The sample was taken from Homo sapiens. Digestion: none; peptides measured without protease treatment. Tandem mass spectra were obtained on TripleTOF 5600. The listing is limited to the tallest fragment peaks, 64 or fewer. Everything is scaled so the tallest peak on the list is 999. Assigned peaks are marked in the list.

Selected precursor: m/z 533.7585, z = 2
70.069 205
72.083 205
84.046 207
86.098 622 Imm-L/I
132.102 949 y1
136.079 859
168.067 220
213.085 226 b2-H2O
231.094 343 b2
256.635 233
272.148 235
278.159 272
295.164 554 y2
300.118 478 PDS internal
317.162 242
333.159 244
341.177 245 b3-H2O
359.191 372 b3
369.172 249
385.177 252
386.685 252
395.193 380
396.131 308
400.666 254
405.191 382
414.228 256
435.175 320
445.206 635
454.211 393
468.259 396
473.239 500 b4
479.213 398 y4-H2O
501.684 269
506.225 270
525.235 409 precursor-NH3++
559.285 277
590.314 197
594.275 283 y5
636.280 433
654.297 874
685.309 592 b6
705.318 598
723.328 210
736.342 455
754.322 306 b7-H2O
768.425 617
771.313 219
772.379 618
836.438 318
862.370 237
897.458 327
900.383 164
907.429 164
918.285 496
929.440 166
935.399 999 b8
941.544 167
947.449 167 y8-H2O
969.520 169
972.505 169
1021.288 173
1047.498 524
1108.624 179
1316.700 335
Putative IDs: {"TEKNPDSYL": "confident"}
Calculated mass: 1065.4979 Da | Error: +4.3 ppm | Bond coverage: 6 of 8 | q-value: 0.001 | Protein: Protein GPR107 (GPR107, Q5VW38) | Taxon: Homo sapiens | Precursor neutral mass: 1065.502 Da | Order not shown by the fragments: T1-E2, P5-D6